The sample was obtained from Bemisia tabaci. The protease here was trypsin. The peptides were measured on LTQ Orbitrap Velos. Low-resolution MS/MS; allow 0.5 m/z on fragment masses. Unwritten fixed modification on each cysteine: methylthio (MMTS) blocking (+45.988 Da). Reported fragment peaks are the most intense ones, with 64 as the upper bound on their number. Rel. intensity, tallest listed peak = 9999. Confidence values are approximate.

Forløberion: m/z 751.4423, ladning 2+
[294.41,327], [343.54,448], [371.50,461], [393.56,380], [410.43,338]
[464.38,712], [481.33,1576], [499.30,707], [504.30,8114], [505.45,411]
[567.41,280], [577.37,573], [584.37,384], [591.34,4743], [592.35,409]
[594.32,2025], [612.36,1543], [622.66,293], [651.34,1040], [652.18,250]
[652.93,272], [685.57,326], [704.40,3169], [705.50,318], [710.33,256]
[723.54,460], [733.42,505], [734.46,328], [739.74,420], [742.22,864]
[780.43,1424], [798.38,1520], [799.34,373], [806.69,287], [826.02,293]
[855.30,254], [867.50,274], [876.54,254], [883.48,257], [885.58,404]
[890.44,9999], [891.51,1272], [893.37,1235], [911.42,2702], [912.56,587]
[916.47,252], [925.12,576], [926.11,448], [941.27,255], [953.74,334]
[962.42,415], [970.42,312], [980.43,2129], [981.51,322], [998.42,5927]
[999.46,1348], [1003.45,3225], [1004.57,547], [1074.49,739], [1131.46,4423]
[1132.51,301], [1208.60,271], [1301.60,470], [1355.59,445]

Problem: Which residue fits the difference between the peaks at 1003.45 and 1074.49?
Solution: Gap: 71.04 | Match: alanine (A) | Residue mass: 71.04

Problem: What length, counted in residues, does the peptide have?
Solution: Its length is 14 residues.

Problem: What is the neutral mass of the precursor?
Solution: 1500.870 Da; that is (m/z − 1.00728) times 2.

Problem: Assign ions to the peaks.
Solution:
504.30 y_4+
591.34 y_5+ +S
704.40 y_6+ +I
890.44 y_7+ +W
1003.45 y_8+ +I
1074.49 y_9+ +A
1131.46 y_10+ +G
1301.60 y_12+ +GI
651.34 y_12++
499.30 b_6+
612.36 b_7+ +I
798.38 b_8+ +W
911.42 b_9+ +I
998.42 b_10+ +S
1208.60 b_12+ +PI
1355.59 b_13+ +F
481.33 b_6-H2O+
594.32 b_7-H2O+
780.43 b_8-H2O+
893.37 b_9-H2O+
980.43 b_10-H2O+
584.37 a_7+
883.48 a_9+
742.22 prec-H2O++
505.45 y_4+ iso1
592.35 y_5+ iso1
705.50 y_6+ iso1
799.34 b_8+ iso1
891.51 y_7+ iso1
912.56 b_9+ iso1
981.51 b_10-H2O+ iso1
999.46 b_10+ iso1
1004.57 y_8+ iso1
1132.51 y_10+ iso1

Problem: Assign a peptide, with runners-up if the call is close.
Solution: SLGIGAIWISPIFK
Confidence: 99%

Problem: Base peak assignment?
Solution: m/z 890.44 corresponds to y_7+, i.e. the last 7 residues (WISPIFK), charge 1+.

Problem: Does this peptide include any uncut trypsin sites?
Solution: None.